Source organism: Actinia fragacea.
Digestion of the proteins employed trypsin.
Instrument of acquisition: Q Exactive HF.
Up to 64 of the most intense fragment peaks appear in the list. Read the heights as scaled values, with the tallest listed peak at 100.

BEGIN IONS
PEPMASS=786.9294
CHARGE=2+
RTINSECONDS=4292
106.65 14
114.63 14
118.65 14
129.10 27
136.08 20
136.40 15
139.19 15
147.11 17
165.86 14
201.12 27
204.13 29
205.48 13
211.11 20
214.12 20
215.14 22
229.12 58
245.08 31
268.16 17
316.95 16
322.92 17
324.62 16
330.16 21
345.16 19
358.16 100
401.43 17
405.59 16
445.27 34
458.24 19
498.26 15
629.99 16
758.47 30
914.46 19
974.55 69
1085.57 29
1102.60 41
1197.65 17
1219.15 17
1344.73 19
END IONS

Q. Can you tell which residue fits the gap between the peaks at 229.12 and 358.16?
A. A gap of 129.04 fits glutamate (E), residue mass 129.04.

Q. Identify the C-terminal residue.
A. K = lysine.

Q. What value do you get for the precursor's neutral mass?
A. Take the m/z, subtract 1.00728, multiply what remains by 2, and you get 1571.844 Da.

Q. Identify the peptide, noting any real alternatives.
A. IDELQDTLSLLQGK
Estimated confidence: confident, 99%

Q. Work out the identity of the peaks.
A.
ion	m/z
y1-H2O	129.10
y1	147.11
a2	201.12
y2	204.13
b2-H2O	211.11
int TL	215.14
b2	229.12
int DE	245.08
a3	330.16
b3	358.16
y4	445.27
y7	758.47
y9	974.55
y10-NH3	1085.57
y10	1102.60
y12	1344.73

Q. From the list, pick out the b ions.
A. b2 and b3.